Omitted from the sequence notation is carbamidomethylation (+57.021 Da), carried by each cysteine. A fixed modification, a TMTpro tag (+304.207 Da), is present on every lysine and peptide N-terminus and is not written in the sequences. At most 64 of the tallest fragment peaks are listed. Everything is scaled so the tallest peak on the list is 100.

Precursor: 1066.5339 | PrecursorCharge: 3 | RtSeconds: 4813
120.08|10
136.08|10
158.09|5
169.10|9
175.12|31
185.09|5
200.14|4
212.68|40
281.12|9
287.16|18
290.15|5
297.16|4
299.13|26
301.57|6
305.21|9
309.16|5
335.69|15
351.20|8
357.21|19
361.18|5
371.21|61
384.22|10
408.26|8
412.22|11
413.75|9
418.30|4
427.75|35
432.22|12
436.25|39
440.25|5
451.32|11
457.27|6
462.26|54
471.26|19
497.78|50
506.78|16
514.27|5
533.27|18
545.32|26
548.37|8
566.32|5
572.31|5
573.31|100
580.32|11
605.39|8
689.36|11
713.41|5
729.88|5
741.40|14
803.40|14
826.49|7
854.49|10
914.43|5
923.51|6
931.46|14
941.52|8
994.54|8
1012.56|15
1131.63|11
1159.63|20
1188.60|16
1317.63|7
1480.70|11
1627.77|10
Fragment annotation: 175.12 -> y1 | 290.15 -> y2 | 361.18 -> y3 | 432.22 -> y4 | 533.27 -> y5 | 689.36 -> y7 | 803.40 -> y8 | 931.46 -> y9 | 1188.60 -> y12 | 1317.63 -> y13 | 1480.70 -> y14 | 1627.77 -> y15 | 436.25 -> b1 | 573.31 -> b2 | 287.16 -> b2(2+) | 335.69 -> b3(2+) | 741.40 -> b4 | 371.21 -> b4(2+) | 854.49 -> b5 | 427.75 -> b5(2+) | 941.52 -> b6 | 471.26 -> b6(2+) | 1012.56 -> b7 | 506.78 -> b7(2+) | 1159.63 -> b8 | 580.32 -> b8(2+) | 158.09 -> y1-NH3 | 914.43 -> y9-NH3 | 514.27 -> y10-NH3(2+) | 923.51 -> b6-H2O | 462.26 -> b6-H2O(2+) | 994.54 -> b7-H2O | 497.78 -> b7-H2O(2+) | 408.26 -> a1 | 545.32 -> a2 | 713.41 -> a4 | 826.49 -> a5 | 1131.63 -> a8 | 169.10 -> internal-PA | 185.09 -> internal-PS | 281.12 -> internal-PSN-H2O | 299.13 -> internal-PSN | 412.22 -> internal-PSNI | 440.25 -> internal-PALSA | 120.08 -> immonium F | 136.08 -> immonium Y | 305.21 -> whole tag
Best hit: MHPALSAFPSNIFYEGSLQNGVTAADR
Estimated confidence: 99%
Molecular formula: C136[13C]7H218N36[15N]2O43S
Theoretical neutral mass: 3196.5936 Da
Precursor mass error: -4.3 ppm
Intensity explained: 84%
Bonds covered: 20 of 26
Protein match: Regulator of nonsense transcripts 1 (Upf1, A0A0U1RS25)
Protein positions: 710-736
Order taken from the database: P9-I12, G16-L18, G21-V22

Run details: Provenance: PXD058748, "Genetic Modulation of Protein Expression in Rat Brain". The sample derives from Rattus norvegicus. Sample details: material: whole brain. Protein digestion was performed with trypsin. Instrument: Orbitrap Fusion (fragmentation by HCD).